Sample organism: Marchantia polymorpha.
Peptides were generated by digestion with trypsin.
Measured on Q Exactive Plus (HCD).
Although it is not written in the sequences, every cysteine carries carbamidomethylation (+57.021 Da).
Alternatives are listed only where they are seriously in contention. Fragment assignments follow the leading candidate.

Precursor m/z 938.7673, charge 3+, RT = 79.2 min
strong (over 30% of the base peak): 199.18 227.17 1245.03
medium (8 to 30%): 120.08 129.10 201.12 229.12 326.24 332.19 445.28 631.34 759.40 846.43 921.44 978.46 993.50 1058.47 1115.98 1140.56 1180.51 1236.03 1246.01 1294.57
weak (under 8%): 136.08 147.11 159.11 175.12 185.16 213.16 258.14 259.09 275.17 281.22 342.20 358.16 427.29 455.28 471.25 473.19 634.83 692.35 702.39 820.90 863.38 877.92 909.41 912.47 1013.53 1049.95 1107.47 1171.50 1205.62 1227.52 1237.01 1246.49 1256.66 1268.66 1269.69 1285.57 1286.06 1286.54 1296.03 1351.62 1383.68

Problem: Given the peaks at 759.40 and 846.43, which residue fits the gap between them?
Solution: Here the gap is 87.03, a match for serine (S) with its residue mass of 87.03.

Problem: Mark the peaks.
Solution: 120.08 is imm. F | 129.10 is y1-H2O | 147.11 is y1 | 185.16 is internal LV-CO | 199.18 is a2 | 201.12 is internal VE-CO | 213.16 is internal LV | 227.17 is b2 | 229.12 is internal VE | 258.14 is y2-NH3 | 259.09 is internal EE | 275.17 is y2 | 326.24 is b3 | 332.19 is y3 | 342.20 is internal LVE | 358.16 is internal VEE | 427.29 is a4 | 445.28 is y4 | 455.28 is b4 | 473.19 is internal VEED | 631.34 is y6 | 634.83 is y12++ | 692.35 is y13++ | 759.40 is y8 | 820.90 is y16++ | 846.43 is y9 | 863.38 is y24+++ | 877.92 is y17++ | 921.44 is y18++ | 978.46 is y19++ | 993.50 is y10 | 1049.95 is y20-NH3++ | 1058.47 is y20++ | 1107.47 is y21-NH3++ | 1115.98 is y21++ | 1140.56 is y11 | 1171.50 is y22-H2O++ | 1180.51 is y22++ | 1236.03 is y23-H2O++ | 1245.03 is y23++ | 1268.66 is y12 | 1286.06 is y24-NH3++ | 1294.57 is y24++ | 1383.68 is y13

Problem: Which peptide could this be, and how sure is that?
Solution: LLVEEDCNSNGAEDKFFSGAGELGQK
Estimated confidence: secure, 99%